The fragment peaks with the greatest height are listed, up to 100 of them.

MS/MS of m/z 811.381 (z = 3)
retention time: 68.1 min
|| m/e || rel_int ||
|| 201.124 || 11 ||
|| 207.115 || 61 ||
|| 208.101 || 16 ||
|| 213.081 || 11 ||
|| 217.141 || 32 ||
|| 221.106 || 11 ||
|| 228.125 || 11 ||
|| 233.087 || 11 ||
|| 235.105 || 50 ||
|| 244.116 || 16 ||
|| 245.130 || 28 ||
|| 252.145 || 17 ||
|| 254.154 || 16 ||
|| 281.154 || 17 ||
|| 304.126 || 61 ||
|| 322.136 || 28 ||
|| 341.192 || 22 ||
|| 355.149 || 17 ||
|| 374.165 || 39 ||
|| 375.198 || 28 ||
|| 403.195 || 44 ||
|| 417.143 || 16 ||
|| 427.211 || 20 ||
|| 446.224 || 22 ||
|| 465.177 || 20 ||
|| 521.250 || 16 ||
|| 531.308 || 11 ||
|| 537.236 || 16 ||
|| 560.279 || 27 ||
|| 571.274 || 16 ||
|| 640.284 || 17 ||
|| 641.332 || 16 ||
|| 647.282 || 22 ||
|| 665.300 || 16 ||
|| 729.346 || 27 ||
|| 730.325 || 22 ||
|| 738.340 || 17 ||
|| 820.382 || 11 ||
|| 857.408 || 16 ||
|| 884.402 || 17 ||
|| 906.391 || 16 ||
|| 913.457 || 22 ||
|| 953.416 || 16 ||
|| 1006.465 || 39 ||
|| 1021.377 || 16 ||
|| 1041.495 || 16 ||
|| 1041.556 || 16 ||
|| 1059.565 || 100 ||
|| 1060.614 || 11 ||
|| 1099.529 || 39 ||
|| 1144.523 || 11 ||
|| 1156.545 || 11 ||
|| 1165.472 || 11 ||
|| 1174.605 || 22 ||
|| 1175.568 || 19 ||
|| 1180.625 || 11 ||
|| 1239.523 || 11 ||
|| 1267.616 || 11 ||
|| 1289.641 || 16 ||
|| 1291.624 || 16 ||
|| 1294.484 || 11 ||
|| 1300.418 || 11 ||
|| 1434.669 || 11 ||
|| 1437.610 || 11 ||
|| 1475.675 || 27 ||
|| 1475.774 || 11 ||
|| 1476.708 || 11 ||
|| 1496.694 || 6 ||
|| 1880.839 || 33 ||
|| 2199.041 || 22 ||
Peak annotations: 531.308: y5 | 1059.565: y10 | 1174.605: y11 | 1289.641: y12 | 1475.675: y13 | 738.340: y13²⁺ | 884.402: y15²⁺ | 1006.465: y17²⁺ | 1099.529: y19²⁺ | 235.105: b2 | 322.136: b3 | 201.124: y2-NH3 | 1041.556: y10-H2O | 729.346: y13-H2O²⁺ | 304.126: b3-H2O | 403.195: b4-H2O | 207.115: a2 | 446.224: int(KTSE) | 465.177: int(YWD) | 537.236: int(MLEY)
Proposed sequence: AYSVMLEYWDDPDKTSEAIAK
ID confidence: good
Modifications: none
Chemical formula: C109H162N24O37S
Share of listed intensity explained: 44%
Bonds covered: 9 of 20
Neutral mass: 2431.121 Da
Residues whose order the peaks leave open: A1-Y2, M5-L6, E7-Y8, P12-S16, E17-K21

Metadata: Sample origin: Oncorhynchus mykiss. The sample: material: posterior intestinal mucosa; treatment: Yersinia ruckeri biotype 2 (A7959-11) bath exposure; time: 3 days post exposure; extract: FASP tryptic digest. Digestion protease: trypsin. The data come from TripleTOF 5600.